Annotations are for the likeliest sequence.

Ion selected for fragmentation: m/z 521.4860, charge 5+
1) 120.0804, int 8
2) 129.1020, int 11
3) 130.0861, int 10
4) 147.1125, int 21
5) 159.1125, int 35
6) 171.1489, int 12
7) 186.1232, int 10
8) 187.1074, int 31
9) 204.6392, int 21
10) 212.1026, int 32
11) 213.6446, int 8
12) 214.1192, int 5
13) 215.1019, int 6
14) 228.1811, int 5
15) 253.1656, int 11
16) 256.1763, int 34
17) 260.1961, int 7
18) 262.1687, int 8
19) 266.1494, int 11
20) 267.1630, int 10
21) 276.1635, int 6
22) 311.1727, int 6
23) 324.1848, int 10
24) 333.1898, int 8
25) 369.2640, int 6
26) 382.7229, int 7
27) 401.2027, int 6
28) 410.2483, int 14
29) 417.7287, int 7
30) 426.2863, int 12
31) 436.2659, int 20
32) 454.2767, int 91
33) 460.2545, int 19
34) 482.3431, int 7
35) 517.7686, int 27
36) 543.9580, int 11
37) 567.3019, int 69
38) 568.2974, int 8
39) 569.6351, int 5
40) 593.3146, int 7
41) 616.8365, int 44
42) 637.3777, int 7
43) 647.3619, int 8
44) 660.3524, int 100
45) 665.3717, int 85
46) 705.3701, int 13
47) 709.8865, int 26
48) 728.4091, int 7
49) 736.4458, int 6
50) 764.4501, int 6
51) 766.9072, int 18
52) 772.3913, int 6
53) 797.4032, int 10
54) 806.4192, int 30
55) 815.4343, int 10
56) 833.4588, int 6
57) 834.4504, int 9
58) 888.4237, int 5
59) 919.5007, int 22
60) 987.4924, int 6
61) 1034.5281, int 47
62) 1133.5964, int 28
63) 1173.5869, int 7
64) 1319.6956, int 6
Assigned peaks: 266.1494 (y4^2), 797.4032 (y14^2), 569.6351 (y15^3), 593.3146 (y16^3), 369.2640 (b3), 482.3431 (b4), 253.1656 (b2-NH3)
Likeliest peptide: RIVITGDAALDHDQALAQAIREAR [0.90]
Modifications: none | Chemical formula: C110H187N37O36 | Theoretical neutral mass: 2602.3939 Da | Intensity explained: 5% | Protein match: Band 4.1-like protein 2 (Epb41l2, O70318) | Observed mass: 2602.394 Da | Residues whose order the peaks leave open: R1-V3, T5-A8, D11-I20, R21-R24

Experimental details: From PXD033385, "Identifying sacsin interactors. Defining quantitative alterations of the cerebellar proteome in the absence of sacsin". The study's record names Homo sapiens and Mus musculus. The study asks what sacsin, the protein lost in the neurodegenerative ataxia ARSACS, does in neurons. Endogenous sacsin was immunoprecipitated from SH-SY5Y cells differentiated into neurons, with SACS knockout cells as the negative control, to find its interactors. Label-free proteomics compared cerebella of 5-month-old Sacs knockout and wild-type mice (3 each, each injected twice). Recorded for this sample: strain: C57BL/6; material: cerebellum; genotype: Sacs knockout; extract: whole tissue lysate (8 M urea); method: Orbitrap Exploris 480. Protein cleavage by trypsin. Fragmentation used: HCD.